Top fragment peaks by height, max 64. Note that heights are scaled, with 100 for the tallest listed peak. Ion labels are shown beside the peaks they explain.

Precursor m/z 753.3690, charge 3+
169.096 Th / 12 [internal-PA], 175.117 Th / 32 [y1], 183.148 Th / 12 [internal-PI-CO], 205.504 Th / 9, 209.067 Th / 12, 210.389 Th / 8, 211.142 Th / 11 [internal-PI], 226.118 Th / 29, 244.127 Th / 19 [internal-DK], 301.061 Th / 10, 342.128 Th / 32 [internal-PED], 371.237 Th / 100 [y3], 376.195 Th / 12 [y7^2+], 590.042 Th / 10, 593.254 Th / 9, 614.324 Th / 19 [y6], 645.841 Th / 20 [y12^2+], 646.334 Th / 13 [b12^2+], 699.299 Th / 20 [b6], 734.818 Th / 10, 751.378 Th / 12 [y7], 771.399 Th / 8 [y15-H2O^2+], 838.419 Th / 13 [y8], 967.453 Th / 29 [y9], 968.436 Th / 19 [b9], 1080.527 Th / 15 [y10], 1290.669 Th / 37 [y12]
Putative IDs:
  [+43.0058]-ADKPEDPATPIIESHAGDPVR | uncertain, 40%

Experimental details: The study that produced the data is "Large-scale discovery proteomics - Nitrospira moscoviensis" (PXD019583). The sample originates from Nitrospira moscoviensis. Recorded for this sample: run type: fraction series; strain: M-1; genome: NZ_CP011801.1; material: cells; medium: NOB mineral salts medium with nitrite; setting: membrane bioreactor, steady state; extract: soluble protein fraction, high pH reversed-phase fractionated; fraction: high pH fraction 2. The protein sample was treated with trypsin for digestion. The mass spectrometer was Q Exactive.